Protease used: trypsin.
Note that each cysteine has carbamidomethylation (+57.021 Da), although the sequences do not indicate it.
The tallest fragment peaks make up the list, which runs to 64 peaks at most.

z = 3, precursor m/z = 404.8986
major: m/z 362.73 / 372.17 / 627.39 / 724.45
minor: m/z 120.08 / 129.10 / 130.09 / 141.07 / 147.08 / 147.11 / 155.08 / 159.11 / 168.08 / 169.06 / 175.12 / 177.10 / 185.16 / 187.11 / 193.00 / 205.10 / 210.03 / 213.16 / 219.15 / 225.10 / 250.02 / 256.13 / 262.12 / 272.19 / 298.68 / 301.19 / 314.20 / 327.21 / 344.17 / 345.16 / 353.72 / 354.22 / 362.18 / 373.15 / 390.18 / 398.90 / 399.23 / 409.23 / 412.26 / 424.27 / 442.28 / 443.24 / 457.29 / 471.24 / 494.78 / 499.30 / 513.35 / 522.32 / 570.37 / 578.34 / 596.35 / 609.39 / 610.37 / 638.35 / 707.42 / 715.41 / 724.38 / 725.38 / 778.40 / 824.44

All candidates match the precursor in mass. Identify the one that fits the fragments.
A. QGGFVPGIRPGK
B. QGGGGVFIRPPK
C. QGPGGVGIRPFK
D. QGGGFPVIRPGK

It's A: QGGFVPGIRPGK. Matching b and y ions: 10 for A, 2 for B, 1 for C and 4 for D.

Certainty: confident, 99%
Annotation: {"y1": 147.11, "y3": 301.19, "y4": 457.29, "y5": 570.37, "y6": 627.39, "y6++": 314.20, "y7": 724.45, "y7++": 362.73, "y8++": 412.26, "b4": 390.18, "y1-H2O": 129.10, "y1-NH3": 130.09, "y2-NH3": 187.11, "y6-NH3": 610.37, "y7-NH3": 707.42, "y7-NH3++": 354.22, "b2-H2O": 168.08, "b2-NH3": 169.06, "b3-H2O": 225.10, "b4-H2O": 372.17, "b4-NH3": 373.15, "b5-H2O": 471.24, "a4": 362.18, "precursor-H2O+++": 398.90, "int(PG)": 155.08, "int(GF-CO)": 177.10, "int(GF)": 205.10, "int(GGF)": 262.12, "int(GIR)": 327.21, "int(PGIR)": 424.27, "int(PGIRPG)": 578.34, "imm(F)": 120.08, "precursor-H2O+++ M+1": 399.23}